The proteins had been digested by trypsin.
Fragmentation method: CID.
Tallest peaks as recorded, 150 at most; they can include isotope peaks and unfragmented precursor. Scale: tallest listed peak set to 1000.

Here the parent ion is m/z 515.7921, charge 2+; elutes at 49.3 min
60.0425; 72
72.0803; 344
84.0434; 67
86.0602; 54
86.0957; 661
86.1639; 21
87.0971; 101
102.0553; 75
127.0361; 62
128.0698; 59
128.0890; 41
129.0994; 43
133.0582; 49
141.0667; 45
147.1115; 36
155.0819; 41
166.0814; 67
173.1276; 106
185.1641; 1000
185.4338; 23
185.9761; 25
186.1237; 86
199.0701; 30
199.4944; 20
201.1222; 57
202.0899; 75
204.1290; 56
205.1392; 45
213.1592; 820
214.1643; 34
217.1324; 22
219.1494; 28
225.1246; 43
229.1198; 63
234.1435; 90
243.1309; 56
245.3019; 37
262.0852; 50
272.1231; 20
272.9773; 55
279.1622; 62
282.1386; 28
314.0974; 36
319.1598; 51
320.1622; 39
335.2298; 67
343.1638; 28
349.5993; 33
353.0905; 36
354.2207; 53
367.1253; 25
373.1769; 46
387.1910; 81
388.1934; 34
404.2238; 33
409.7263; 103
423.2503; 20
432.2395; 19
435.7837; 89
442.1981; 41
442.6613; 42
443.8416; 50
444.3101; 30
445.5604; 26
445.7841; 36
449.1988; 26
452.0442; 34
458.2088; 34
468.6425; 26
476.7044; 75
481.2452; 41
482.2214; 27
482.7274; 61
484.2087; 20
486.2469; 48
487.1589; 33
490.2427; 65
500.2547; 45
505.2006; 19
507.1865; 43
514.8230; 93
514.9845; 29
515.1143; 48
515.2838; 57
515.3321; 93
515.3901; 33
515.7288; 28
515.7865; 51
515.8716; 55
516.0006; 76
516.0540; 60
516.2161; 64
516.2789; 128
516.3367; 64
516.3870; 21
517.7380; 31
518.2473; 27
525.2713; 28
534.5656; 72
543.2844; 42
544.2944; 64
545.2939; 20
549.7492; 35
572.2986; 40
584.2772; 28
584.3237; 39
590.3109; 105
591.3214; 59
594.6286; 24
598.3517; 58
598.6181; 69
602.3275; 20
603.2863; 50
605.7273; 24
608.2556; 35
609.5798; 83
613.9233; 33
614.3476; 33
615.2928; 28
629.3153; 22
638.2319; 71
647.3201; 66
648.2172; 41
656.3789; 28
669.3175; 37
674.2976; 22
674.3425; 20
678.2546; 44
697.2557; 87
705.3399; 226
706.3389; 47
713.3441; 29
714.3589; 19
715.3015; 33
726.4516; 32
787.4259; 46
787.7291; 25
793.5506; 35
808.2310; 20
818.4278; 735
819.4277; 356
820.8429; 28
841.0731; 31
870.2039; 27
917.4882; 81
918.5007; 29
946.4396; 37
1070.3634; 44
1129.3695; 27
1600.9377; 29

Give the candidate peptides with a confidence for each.
LVIDGTLDGK 99%

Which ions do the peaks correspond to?
| m/z | ion |
|---|---|
| 72.0803 | imm. V |
| 86.0957 | imm. L/I |
| 147.1115 | y1+ |
| 185.1641 | a2+ |
| 186.1237 | y2-H2O+ |
| 213.1592 | b2+ |
| 214.1643 | b2+ isotope |
| 319.1598 | y3+ |
| 432.2395 | y4+ |
| 515.7865 | p++ |
| 572.2986 | y6-H2O+ |
| 590.3109 | y6+ |
| 705.3399 | y7+ |
| 706.3389 | y7+ isotope |
| 818.4278 | y8+ |
| 819.4277 | y8+ isotope |
| 917.4882 | y9+ |

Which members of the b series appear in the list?
b2.

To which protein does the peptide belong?
HTH domain-containing protein (HFX_1636, I3R532), residues 145 to 154.

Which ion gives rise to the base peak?
That's a2+ at m/z 185.1641, in other words the first 2 residues (LV), charge 1+, minus CO.